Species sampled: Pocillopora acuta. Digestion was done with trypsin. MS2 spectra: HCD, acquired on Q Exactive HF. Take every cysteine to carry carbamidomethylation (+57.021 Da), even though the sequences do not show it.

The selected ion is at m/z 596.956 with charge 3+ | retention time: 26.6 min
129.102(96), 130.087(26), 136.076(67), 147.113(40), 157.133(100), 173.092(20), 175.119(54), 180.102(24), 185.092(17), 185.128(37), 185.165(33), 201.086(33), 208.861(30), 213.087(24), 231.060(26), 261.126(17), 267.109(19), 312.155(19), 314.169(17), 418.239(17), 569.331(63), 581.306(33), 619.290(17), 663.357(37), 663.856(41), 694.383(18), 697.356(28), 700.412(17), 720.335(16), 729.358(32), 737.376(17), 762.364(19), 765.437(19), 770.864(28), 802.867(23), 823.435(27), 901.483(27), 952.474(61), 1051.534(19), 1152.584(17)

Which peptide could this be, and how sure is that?
AIM(ox)GTM(ox)TVEEIYKDR (confidence 0.99)

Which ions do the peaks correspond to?
imm Y (136.076) | a2 (157.133) | y1 (175.119) | b2 (185.128) | int. IM(ox) (261.126) | y3 (418.239) | y4 (581.306) | y5 (694.383) | y12-CH4SO++ (697.356) | y12-H2O++ (720.335) | y12++ (729.358) | y13-CH4SO++ (770.864) | y13++ (802.867) | y6 (823.435) | y7 (952.474) | y8 (1051.534) | y9 (1152.584)

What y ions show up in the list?
y1, y3, y4, y5, y6, y7, y8, y9, y12 and y13.

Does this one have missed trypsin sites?
Number missed: 1, directly after K13.